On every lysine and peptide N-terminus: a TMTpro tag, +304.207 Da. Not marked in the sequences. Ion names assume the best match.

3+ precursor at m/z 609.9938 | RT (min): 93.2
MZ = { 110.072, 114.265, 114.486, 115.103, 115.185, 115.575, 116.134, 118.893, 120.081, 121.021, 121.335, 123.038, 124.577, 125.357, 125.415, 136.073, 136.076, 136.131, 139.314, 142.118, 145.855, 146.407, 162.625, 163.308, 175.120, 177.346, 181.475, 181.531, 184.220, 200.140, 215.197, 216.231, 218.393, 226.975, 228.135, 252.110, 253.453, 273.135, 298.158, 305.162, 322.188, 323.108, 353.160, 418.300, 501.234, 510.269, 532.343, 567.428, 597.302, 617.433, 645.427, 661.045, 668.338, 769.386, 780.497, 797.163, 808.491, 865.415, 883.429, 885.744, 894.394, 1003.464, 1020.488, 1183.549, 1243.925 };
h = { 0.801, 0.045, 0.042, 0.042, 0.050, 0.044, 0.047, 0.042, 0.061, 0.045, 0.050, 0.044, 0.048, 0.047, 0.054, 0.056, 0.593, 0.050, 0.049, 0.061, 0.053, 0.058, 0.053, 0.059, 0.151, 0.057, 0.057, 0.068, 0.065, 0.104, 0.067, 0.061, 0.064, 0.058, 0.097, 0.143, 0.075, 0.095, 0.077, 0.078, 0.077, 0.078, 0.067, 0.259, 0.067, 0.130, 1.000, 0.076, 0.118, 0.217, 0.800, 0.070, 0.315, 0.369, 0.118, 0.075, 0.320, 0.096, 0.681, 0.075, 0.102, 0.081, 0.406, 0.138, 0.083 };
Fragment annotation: 175.12 y1; 322.19 y2; 510.27 y4; 597.30 y5; 668.34 y6; 769.39 y7; 883.43 y8; 1020.49 y9; 1183.55 y10; 418.30 b1; 532.34 b2; 645.43 b3; 808.49 b4; 305.16 y2-NH3; 865.42 y8-H2O; 1003.46 y9-NH3; 617.43 a3; 780.50 a4; 200.14 internal-NI-CO; 228.14 internal-NI; 252.11 internal-HN; 353.16 internal-HNT; 110.07 Imm-H; 120.08 Imm-F; 136.08 Imm-Y
Possible peptides:
- INIYHNTASSTFR 0.99
PTMs: only the fixed ones; Precursor mass error: -0.2 ppm; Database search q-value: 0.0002; Neutral mass: 1826.960 Da

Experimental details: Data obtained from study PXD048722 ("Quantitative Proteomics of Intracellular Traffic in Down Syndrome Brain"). Sample organism: Mus musculus. The sample: strain: Ts65Dn x B6C3F1 offspring; material: cerebral cortex synaptic fraction; extract: Triton-insoluble synaptic fraction. For digestion, trypsin was used. For these measurements the instrument was Orbitrap Fusion.